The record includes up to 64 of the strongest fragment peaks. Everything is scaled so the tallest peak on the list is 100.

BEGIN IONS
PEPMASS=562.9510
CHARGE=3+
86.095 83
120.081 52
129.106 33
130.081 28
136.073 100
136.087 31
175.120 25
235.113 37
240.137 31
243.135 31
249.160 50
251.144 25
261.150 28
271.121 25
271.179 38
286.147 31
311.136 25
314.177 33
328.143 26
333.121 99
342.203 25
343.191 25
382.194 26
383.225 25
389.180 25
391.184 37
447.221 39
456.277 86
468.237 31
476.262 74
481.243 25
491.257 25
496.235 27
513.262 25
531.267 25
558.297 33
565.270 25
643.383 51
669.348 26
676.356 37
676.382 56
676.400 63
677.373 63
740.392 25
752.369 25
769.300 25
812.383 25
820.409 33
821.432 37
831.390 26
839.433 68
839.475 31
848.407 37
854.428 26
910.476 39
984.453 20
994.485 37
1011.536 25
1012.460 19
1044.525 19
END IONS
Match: LEAQAYTAYLSGMLR (99%)
Modifications: none | Error: -8.0 ppm | Matched intensity: 34% | Source protein: Signal recognition particle subunit SRP68 (SRP68, Q9UHB9) | Measured neutral mass: 1685.831 Da
What each peak is:
| m/z | ion |
|---|---|
| 86.10 | imm L/I |
| 136.07 | imm Y |
| 175.12 | y1 |
| 243.14 | b2 |
| 271.18 | y2-NH3 |
| 314.18 | b3 |
| 476.26 | y4 |
| 496.24 | b5-NH3 |
| 513.26 | b5 |
| 676.38 | y6 |
| 821.43 | y7-H2O |
| 831.39 | b8-NH3 |
| 839.43 | y7 |
| 848.41 | b8 |
| 910.48 | y8 |
| 994.49 | y9-NH3 |
| 1011.54 | y9 |

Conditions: Organism: Homo sapiens. The sample was digested using trypsin. The mass spectrometer used for acquisition was TripleTOF 5600.